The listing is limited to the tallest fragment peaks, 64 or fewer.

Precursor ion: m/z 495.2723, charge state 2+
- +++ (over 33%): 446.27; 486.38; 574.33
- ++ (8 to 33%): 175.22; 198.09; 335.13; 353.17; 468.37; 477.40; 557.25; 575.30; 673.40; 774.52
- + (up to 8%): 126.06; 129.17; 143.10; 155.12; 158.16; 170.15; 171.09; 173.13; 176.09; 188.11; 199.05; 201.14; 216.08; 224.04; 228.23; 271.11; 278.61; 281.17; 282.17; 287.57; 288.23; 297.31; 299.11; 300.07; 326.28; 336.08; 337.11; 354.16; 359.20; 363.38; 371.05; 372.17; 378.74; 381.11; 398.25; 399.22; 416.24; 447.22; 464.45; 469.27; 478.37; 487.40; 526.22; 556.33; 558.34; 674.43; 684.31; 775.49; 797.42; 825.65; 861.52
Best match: QSTVQSALR
P(correct): 0.99
Elemental formula: C40H72N14O15; Monoisotopic mass: 988.5302 Da; Precursor error: -0.1 ppm; Bond coverage: 8 of 8; Precursor neutral mass: 988.530 Da
Matched peaks: y1 175.22, y2 288.23, y3 359.20, y4 446.27, y5 574.33, y6 673.40, y7 774.52, y8 861.52, b2 216.08, b4 416.24, y5-H2O 556.33, y5-NH3 557.25, b2-H2O 198.09, b3-H2O 299.11, b3-NH3 300.07, b4-H2O 398.25, b4-NH3 399.22, b5-H2O 526.22, b7-H2O 684.31, a2 188.11, parent-H2O++ 486.38, y4 iso1 447.22, y5-NH3 iso1 558.34, y5 iso1 575.30, y7 iso1 775.49

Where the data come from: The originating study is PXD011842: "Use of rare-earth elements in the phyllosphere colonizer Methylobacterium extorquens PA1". Sample: Methylorubrum extorquens PA1. Recorded for this sample: strain: PA1; material: bacterial cells; setting: in planta (Arabidopsis thaliana phyllosphere). Digested with trypsin. For these measurements the instrument was Orbitrap Fusion and fragmentation was done by HCD. Fragment masses are of low resolution, good to about 0.5 m/z.